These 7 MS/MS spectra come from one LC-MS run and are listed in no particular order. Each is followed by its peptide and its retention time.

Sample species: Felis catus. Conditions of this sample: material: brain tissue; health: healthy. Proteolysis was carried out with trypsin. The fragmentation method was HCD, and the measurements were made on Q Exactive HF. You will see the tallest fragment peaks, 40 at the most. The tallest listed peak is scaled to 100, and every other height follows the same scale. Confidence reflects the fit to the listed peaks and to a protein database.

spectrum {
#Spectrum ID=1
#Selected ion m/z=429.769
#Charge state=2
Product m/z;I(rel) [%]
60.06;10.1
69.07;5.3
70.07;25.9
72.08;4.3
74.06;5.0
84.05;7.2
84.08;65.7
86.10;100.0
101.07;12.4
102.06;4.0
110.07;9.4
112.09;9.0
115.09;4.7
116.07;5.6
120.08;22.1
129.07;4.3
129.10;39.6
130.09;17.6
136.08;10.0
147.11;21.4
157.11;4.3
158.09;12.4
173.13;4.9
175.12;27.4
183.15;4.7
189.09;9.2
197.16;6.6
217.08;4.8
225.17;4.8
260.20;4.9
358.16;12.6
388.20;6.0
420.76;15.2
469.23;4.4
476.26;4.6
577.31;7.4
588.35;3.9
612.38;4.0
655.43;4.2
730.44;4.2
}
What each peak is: 86.10 imm L/I; 84.08 imm K-NH3; 129.10 y1-H2O; 147.11 y1; 130.09 y1-NH3; 420.76 precursor-H2O++; 358.16 internal IED; 84.05 imm E-H2O; 260.20 y2; 469.23 b4-NH3; 730.44 y6; 102.06 imm E
Best candidate: KIEDLIK
Assignment confidence: 85%
Not ruled out: KLEIDLK (prob. 10%)
Eluted at 190.2 min

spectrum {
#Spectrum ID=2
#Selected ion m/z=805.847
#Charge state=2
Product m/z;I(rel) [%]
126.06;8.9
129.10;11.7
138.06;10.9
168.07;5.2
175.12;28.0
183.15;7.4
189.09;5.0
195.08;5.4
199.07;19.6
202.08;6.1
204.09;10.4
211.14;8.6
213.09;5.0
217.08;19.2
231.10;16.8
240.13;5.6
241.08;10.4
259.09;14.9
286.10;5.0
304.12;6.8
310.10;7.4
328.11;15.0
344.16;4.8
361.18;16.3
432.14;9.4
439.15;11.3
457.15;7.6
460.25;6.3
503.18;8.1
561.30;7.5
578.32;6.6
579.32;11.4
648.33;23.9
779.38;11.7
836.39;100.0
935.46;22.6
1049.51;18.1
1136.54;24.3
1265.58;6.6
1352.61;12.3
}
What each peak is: 836.39 y8; 175.12 y1; 1136.54 y11; 648.33 y6; 935.46 y9; 199.07 internal ES-H2O; 217.08 internal ES; 1049.51 y10; 231.10 a2; 361.18 y3; 328.11 b3-H2O; 259.09 b2; 1352.61 y13; 779.38 y7; 241.08 b2-H2O; 457.15 b4-H2O; 561.30 y5; 304.12 internal SES; 1265.58 y12; 460.25 y4; 202.08 internal SN; 286.10 internal SES-H2O; 189.09 internal ST; 344.16 y3-NH3
Best candidate: EESESNVGMSTVGER
Assignment confidence: 99%
Eluted at 23.8 min

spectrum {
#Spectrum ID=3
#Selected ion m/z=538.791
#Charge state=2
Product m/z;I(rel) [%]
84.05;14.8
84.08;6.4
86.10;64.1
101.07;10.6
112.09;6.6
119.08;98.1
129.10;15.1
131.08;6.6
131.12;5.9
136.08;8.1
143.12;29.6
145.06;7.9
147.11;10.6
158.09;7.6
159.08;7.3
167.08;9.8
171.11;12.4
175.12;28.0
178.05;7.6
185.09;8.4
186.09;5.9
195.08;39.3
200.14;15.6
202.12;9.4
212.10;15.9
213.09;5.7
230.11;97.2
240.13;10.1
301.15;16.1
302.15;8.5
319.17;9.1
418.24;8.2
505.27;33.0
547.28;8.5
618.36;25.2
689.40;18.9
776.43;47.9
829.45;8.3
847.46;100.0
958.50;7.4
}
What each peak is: 847.46 y9; 230.11 b2; 86.10 imm L/I; 776.43 y8; 505.27 y5; 175.12 y1; 618.36 y6; 689.40 y7; 301.15 b3; 212.10 b2-H2O; 84.05 imm Q-NH3; 101.07 imm Q; 202.12 a2; 319.17 y3; 302.15 y3-NH3; 829.45 y9-H2O; 418.24 y4; 145.06 internal GS; 158.09 y1-NH3; 958.50 y10-NH3; 159.08 internal AS; 112.09 imm R-NH3; 131.08 internal AS-CO; 213.09 b2-NH3
Best candidate: TQASAISVGSR
Assignment confidence: 99%
Eluted at 13.5 min

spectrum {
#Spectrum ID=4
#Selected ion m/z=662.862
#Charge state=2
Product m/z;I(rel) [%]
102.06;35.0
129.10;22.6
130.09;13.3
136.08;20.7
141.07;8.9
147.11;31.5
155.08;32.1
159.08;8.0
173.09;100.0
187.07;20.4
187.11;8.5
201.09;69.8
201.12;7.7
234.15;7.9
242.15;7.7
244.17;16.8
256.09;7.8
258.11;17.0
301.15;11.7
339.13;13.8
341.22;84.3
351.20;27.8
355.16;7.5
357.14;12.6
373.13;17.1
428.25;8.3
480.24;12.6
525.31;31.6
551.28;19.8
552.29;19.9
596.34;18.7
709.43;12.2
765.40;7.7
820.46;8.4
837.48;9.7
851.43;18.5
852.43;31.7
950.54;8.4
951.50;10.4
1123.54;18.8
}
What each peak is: 341.22 y3; 525.31 y5; 147.11 y1; 129.10 y1-H2O; 187.07 b2; 596.34 y6; 244.17 y2; 130.09 y1-NH3; 357.14 b4-H2O; 709.43 y7; 837.48 y8; 820.46 y8-NH3; 428.25 y4; 159.08 a2; 256.09 b3-H2O
Best candidate: ADSTLQLAPSPPK
Assignment confidence: 99%
Looks chimeric with: AEGDVSNVAEGFK, 2+, precursor 661.81. Ions: 201.09 b2; 258.11 b3; 351.20 y3; 373.13 b4; 480.24 y4; 551.28 y5; 851.43 y8
Eluted at 43.1 min

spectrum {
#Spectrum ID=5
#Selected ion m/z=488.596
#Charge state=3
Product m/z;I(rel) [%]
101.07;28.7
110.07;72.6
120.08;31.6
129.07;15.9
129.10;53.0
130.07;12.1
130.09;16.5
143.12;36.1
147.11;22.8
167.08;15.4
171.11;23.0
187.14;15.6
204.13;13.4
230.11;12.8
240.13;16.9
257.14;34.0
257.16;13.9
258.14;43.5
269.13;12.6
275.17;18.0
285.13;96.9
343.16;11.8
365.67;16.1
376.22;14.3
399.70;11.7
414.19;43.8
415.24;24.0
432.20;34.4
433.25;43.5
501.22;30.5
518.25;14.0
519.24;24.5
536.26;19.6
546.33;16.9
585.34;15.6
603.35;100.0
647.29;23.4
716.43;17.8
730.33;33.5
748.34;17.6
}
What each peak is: 603.35 y6; 285.13 b2; 110.07 imm H; 129.10 y1-H2O; 414.19 b3-H2O; 433.25 y4; 258.14 y2-NH3; 143.12 internal LG-CO; 432.20 b3; 730.33 b6-H2O; 120.08 imm F; 501.22 b4-H2O; 101.07 imm Q; 519.24 b4; 647.29 b5; 171.11 internal LG; 147.11 y1; 536.26 b10-NH3++; 275.17 y2; 716.43 y7; 748.34 b6; 546.33 y5; 130.09 y1-NH3; 365.67 b6-H2O++; 585.34 y6-H2O; 376.22 y3; 257.16 y2-H2O; 230.11 internal QT
Best candidate: HFFSQTLGLGTQK
Assignment confidence: 99%
Eluted at 195.8 min

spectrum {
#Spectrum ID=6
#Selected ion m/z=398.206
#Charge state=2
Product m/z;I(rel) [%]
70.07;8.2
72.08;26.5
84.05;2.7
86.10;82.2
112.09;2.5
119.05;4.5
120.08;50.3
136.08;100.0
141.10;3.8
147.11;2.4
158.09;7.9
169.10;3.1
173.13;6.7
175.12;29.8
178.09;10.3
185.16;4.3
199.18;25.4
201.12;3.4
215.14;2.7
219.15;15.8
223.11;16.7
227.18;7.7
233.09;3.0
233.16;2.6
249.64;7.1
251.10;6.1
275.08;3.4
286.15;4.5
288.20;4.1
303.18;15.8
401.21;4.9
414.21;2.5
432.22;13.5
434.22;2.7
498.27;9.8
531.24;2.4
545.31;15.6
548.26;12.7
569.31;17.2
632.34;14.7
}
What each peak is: 136.08 imm Y; 86.10 imm L/I; 175.12 y1; 223.11 a2; 303.18 y3; 545.31 y5; 632.34 y6; 432.22 y4; 158.09 y1-NH3; 173.13 internal SL-CO; 251.10 b2; 286.15 y3-NH3; 201.12 internal SL; 233.09 b2-H2O; 84.05 imm E-H2O; 112.09 imm R-NH3; 414.21 y4-H2O
Best candidate: YSLEGAR
Assignment confidence: 99%
Eluted at 140.9 min

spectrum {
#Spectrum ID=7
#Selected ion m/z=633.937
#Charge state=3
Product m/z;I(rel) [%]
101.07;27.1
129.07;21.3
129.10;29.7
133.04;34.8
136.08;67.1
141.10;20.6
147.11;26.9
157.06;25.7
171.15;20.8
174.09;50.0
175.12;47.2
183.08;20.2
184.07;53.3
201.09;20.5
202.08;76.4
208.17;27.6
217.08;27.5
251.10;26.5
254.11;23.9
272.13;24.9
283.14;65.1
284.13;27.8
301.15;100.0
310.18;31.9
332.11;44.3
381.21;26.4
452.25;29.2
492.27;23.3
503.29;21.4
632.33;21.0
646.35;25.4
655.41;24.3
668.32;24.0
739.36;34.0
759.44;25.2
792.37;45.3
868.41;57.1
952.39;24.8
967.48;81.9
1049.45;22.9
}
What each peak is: 136.08 imm Y; 175.12 y1; 792.37 y6; 332.11 b3; 133.04 imm C(cam); 217.08 b2; 101.07 imm Q; 1049.45 y8; 503.29 y4; 632.33 y5
Best candidate: TDDYLDQPC(cam)C(cam)ETINR
Assignment confidence: 99%
Eluted at 122.9 min